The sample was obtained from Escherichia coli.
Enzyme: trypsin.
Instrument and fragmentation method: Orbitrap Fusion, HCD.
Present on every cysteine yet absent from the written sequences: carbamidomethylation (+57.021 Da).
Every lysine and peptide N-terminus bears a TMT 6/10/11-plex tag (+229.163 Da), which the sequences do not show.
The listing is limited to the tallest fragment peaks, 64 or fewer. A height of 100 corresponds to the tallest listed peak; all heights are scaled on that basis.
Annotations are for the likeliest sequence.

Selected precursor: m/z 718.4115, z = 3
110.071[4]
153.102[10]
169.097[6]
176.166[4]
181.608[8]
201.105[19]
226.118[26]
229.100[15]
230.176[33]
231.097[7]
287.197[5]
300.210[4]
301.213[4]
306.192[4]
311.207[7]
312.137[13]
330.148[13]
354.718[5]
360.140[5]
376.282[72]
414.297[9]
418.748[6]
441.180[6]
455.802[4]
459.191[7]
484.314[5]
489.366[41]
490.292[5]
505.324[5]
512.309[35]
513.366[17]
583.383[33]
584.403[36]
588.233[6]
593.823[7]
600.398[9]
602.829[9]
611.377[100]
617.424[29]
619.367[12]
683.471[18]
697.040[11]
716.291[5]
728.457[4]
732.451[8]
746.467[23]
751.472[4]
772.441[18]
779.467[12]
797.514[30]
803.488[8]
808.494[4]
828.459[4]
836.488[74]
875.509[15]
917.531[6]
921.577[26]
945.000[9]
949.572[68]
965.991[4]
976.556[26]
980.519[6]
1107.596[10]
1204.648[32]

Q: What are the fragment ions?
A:
376.28: y1 +K
489.37: y2 +L
617.42: y3 +Q
746.47: y4 +E
875.51: y5 +E
976.56: y6 +T
1107.60: y7 +M
1204.65: y8 +P
602.83: y8^2+
287.20: b1 +G
512.31: b3 +PQ
611.38: b4 +V
779.47: b6 +PA
836.49: b7 +G
949.57: b8 +L
600.40: y3-17
728.46: y4-18
593.82: y8-18^2+
484.31: a3
583.38: a4
751.47: a6
808.49: a7
921.58: a8
169.10: int(PA)
201.11: int(PM-28)
226.12: int(PQ)
229.10: int(PM)
231.10: int(TE)
312.14: int(PMT-18)
330.15: int(PMT)
360.14: int(TEE)
459.19: int(PMTE)
588.23: int(PMTEE)

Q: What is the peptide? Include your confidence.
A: GPQVPAGLPMTEEQLK (confidence 0.99)

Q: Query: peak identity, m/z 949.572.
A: Assignment for m/z 949.572: b8, i.e. the first 8 residues (GPQVPAGL), charge 1+.

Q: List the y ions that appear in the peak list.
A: y1, y2, y3, y4, y5, y6, y7 and y8.

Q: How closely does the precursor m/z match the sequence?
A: Referenced to the computed m/z of 718.4062, the error is +7.4 ppm.